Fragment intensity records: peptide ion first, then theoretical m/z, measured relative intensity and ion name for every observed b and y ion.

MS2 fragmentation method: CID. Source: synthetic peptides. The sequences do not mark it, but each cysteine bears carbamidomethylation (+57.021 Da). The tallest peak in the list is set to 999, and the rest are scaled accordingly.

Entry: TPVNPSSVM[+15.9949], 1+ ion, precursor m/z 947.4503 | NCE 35
265.122 5 y2
298.176 7 b3
352.154 31 y3
412.219 117 b4
439.186 40 y4
509.272 17 b5
536.238 999 y5
596.304 146 b6
650.281 441 y6
683.336 131 b7
749.350 40 y7
782.404 778 b8
846.403 53 y8

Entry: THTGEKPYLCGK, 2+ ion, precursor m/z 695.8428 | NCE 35
204.134 33 y2
239.114 393 b2
340.162 132 b3
364.165 116 y3
369.186 2 y6²⁺
376.190 8 b7²⁺
397.183 18 b4
433.234 8 y7²⁺
477.249 82 y4
514.264 69 b9²⁺
526.226 167 b5
526.266 167 y9²⁺
576.790 371 y10²⁺
594.279 75 b10²⁺
622.790 259 b11²⁺
640.312 25 y5
645.319 220 y11²⁺
654.321 249 b6
737.365 663 y6
751.373 15 b7
865.460 339 y7
914.437 94 b8
994.503 88 y8
1027.521 195 b9
1051.524 714 y9
1152.572 999 y10
1187.551 153 b10
1244.573 218 b11
1289.631 2 y11

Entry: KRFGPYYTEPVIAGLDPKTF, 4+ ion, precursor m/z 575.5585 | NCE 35
166.086 20 y1
198.118 1 y3²⁺
245.150 2 b4²⁺
246.644 27 y4²⁺
267.134 47 y2
285.203 4 b2
293.677 1 b5²⁺
304.158 13 y5²⁺
338.512 2 b8³⁺
360.700 60 y6²⁺
375.208 2 b6²⁺
381.526 10 b9³⁺
389.211 89 y7²⁺
395.229 8 y3
424.729 203 y8²⁺
446.900 30 b11³⁺
456.740 8 b7²⁺
481.271 114 y9²⁺
484.594 313 b12³⁺
489.293 4 b4
492.282 401 y4
507.264 6 b8²⁺
508.273 852 b13³⁺
530.805 16 y10²⁺
586.346 7 b5
603.317 3 b16³⁺
607.309 352 y5
620.311 41 b10²⁺
635.668 14 b17³⁺
669.846 909 b11²⁺
678.367 2 b18³⁺
694.377 9 y13²⁺
720.393 132 y6
724.377 19 y19³⁺
726.388 932 b12²⁺
749.409 72 b6
761.906 492 b13²⁺
775.909 4 y14²⁺
777.414 348 y7
790.417 999 b14²⁺
846.959 19 b15²⁺
848.451 106 y8
857.440 5 y15²⁺
904.473 140 b16²⁺
905.967 34 y16²⁺
912.473 3 b7
934.477 2 y17²⁺
952.999 6 b17²⁺
961.535 16 y9
1013.520 1 b8
1017.046 48 b18²⁺
1060.604 1 y10
1142.563 1 b9

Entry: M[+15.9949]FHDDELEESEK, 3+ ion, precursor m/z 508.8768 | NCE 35
147.113 8 y1
182.097 1 y3²⁺
216.589 15 b3²⁺
246.619 7 y4²⁺
274.102 10 b4²⁺
276.155 24 y2
295.111 4 b2
311.140 64 y5²⁺
331.616 64 b5²⁺
363.187 124 y3
367.682 255 y6²⁺
396.137 259 b6²⁺
432.170 18 b3
432.203 18 y7²⁺
452.679 610 b7²⁺
489.717 19 y8²⁺
492.230 478 y4
517.200 122 b8²⁺
547.197 17 b4
547.230 17 y9²⁺
581.721 87 b9²⁺
615.760 17 y10²⁺
621.273 999 y5
625.237 23 b10²⁺
662.224 49 b5
689.294 103 y11²⁺
689.759 103 b11²⁺
734.357 170 y6
791.266 468 b6
863.399 21 y7
904.351 143 b7
978.426 3 y8
1033.393 16 b8
1162.436 2 b9

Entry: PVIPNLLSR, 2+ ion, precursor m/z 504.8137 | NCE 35
175.119 3 y1
197.128 347 b2
244.663 1 y4²⁺
262.151 10 y2
301.685 1 y5²⁺
310.213 257 b3
350.211 14 y6²⁺
375.235 11 y3
406.753 134 y7²⁺
456.287 1 y8²⁺
488.319 6 y4
521.308 1 b5
602.362 12 y5
634.392 8 b6
699.415 999 y6
747.476 7 b7
812.499 319 y7
834.508 2 b8
911.567 20 y8

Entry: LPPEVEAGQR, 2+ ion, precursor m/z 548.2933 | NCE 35
175.119 10 y1
211.144 114 b2
280.643 1 y5²⁺
303.178 6 y2
308.197 8 b3
330.177 4 y6²⁺
360.199 27 y3
394.698 3 y7²⁺
431.236 44 y4
437.239 24 b4
443.225 405 y8²⁺
491.751 999 y9²⁺
536.308 77 b5
560.279 67 y5
659.347 62 y6
665.350 29 b6
736.388 24 b7
788.390 27 y7
793.409 14 b8
885.442 887 y8
921.468 14 b9
982.495 8 y9

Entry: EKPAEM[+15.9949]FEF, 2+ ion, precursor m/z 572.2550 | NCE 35
166.086 101 y1
258.145 26 b2
278.142 20 b5²⁺
295.129 61 y2
425.194 26 b7²⁺
426.235 41 b4
442.197 114 y3
489.715 351 b8²⁺
507.734 10 y8²⁺
555.277 49 b5
589.233 122 y4
702.313 69 b6
718.275 59 y5
789.312 6 y6
849.381 76 b7
886.365 999 y7
978.424 322 b8
1014.460 3 y8

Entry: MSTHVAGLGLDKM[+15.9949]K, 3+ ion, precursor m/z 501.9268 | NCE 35
147.113 5 y1
147.578 5 y2²⁺
211.625 46 y3²⁺
219.080 33 b2
229.097 10 b4²⁺
269.139 6 y4²⁺
278.631 3 b5²⁺
294.148 37 y2
314.150 8 b6²⁺
320.127 22 b3
325.681 11 y5²⁺
342.660 13 b7²⁺
354.191 93 y6²⁺
399.202 40 b8²⁺
422.243 149 y3
427.713 24 b9²⁺
439.244 61 y8²⁺
457.186 75 b4
474.763 209 y9²⁺
484.255 253 b10²⁺
524.297 147 y10²⁺
537.270 113 y4
541.769 40 b11²⁺
556.255 53 b5
592.826 314 y11²⁺
605.816 34 b12²⁺
627.292 39 b6
643.350 504 y12²⁺
650.354 57 y5
679.334 34 b13²⁺
684.313 58 b7
686.866 999 y13²⁺
707.376 130 y6
797.397 85 b8
820.460 10 y7
854.419 79 b9
877.481 13 y8
948.518 29 y9
967.503 15 b10
1047.587 18 y10
1082.530 25 b11
1210.625 14 b12

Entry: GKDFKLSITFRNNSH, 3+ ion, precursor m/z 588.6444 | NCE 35
179.079 4 y3²⁺
186.124 56 b2
236.101 4 y4²⁺
243.109 49 y2
301.151 76 b3
314.152 6 y5²⁺
345.203 12 b6²⁺
357.152 17 y3
387.686 19 y6²⁺
438.210 53 y7²⁺
445.261 35 b8²⁺
448.219 85 b4
471.195 32 y4
494.752 49 y8²⁺
495.785 89 b9²⁺
538.268 138 y9²⁺
576.314 148 b5
594.810 45 y10²⁺
627.296 33 y5
647.369 45 b11²⁺
658.857 243 y11²⁺
689.398 49 b6
704.391 52 b12²⁺
732.391 509 y12²⁺
761.412 145 b13²⁺
774.364 101 y6
776.430 41 b7
789.905 999 y13²⁺
804.928 659 b14²⁺
875.412 101 y7
889.514 34 b8
988.496 24 y8
990.562 28 b9
1075.528 42 y9
1137.630 3 b10
1188.612 24 y10
1293.731 1 b11
1407.774 5 b12

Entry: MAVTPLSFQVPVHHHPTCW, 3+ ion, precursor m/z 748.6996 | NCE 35
302.153 44 b3
350.647 2 y5²⁺
365.128 5 y2
403.201 81 b4
419.177 4 y6²⁺
466.175 5 y3
487.706 8 y7²⁺
500.254 7 b5
537.240 7 y8²⁺
563.228 20 y4
613.338 10 b6
635.301 32 y10²⁺
699.330 33 y11²⁺
700.287 27 y5
700.370 27 b7
704.376 31 b13²⁺
772.906 34 b14²⁺
816.380 40 y13²⁺
837.346 9 y6
841.435 13 b15²⁺
847.438 4 b8
872.922 21 y14²⁺
889.962 5 b16²⁺
921.449 999 y15²⁺
940.485 5 b17²⁺
974.405 8 y7
975.497 12 b9
1020.501 6 b18²⁺
1073.473 4 y8
1074.565 5 b10
1170.526 16 y9
1171.618 7 b11
1269.595 3 y10
1270.686 2 b12
1397.653 1 y11
1407.745 1 b13
1544.722 1 y12
1544.804 1 b14

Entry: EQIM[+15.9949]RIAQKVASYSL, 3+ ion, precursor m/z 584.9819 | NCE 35
219.134 308 y2
258.108 35 b2
371.193 165 b3
382.197 51 y3
384.219 23 y7²⁺
394.210 17 b6²⁺
448.248 103 y8²⁺
469.229 298 y4
483.766 50 y9²⁺
493.758 40 b8²⁺
518.228 57 b4
540.266 91 y5
540.308 91 y10²⁺
557.805 169 b9²⁺
607.340 56 b10²⁺
618.359 250 y11²⁺
639.335 50 y6
642.858 613 b11²⁺
674.329 26 b5
686.374 81 b12²⁺
691.877 245 y12²⁺
748.419 488 y13²⁺
767.906 421 b13²⁺
787.413 35 b6
811.422 999 b14²⁺
858.450 36 b7
895.488 116 y8
966.525 66 y9
986.509 67 b8
1079.609 2 y10

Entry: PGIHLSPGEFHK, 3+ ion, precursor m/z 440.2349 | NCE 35
147.113 25 y1
155.081 27 b2
203.116 27 b4²⁺
216.124 4 y3²⁺
259.658 121 b5²⁺
268.166 17 b3
280.645 110 y4²⁺
284.172 29 y2
303.174 999 b6²⁺
309.156 7 y5²⁺
351.700 42 b7²⁺
357.682 733 y6²⁺
380.211 24 b8²⁺
401.198 192 y7²⁺
405.224 284 b4
431.240 146 y3
444.732 10 b9²⁺
457.740 52 y8²⁺
518.267 128 b10²⁺
518.309 128 b5
526.270 72 y9²⁺
560.283 52 y4
582.812 53 y10²⁺
586.796 120 b11²⁺
605.341 390 b6
611.322 156 y11²⁺
617.304 81 y5
702.393 1 b7
714.357 572 y6
759.415 7 b8
801.389 80 y7
888.457 11 b9
914.473 11 y8
1035.526 22 b10

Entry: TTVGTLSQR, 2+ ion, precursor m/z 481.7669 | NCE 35
175.119 177 y1
203.103 329 b2
252.150 1 y4²⁺
302.171 52 b3
303.178 91 y2
331.185 6 y6²⁺
359.193 57 b4
380.719 566 y7²⁺
390.210 409 y3
431.243 46 y8²⁺
460.240 101 b5
503.294 278 y4
573.324 92 b6
604.341 198 y5
661.363 999 y6
760.431 852 y7
788.415 22 b8
861.479 9 y8

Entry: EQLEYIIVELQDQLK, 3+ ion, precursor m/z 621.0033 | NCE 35
252.145 2 y4²⁺
258.108 16 b2
260.197 118 y2
316.174 31 y5²⁺
371.193 93 b3
372.716 139 y6²⁺
388.255 140 y3
437.237 124 y7²⁺
486.772 612 y8²⁺
500.235 59 b4
503.282 809 y4
543.314 255 y9²⁺
599.856 169 y10²⁺
631.341 999 y5
663.298 136 b5
681.387 549 y11²⁺
744.425 867 y6
745.909 530 y12²⁺
776.383 806 b6
802.451 537 y13²⁺
866.480 12 y14²⁺
873.468 789 y7
889.467 946 b7
972.536 386 y8
988.535 320 b8
1085.620 50 y9
1117.578 552 b9
1198.704 2 y10
1230.662 30 b10
1358.720 8 b11
1361.767 4 y11
1601.806 8 b13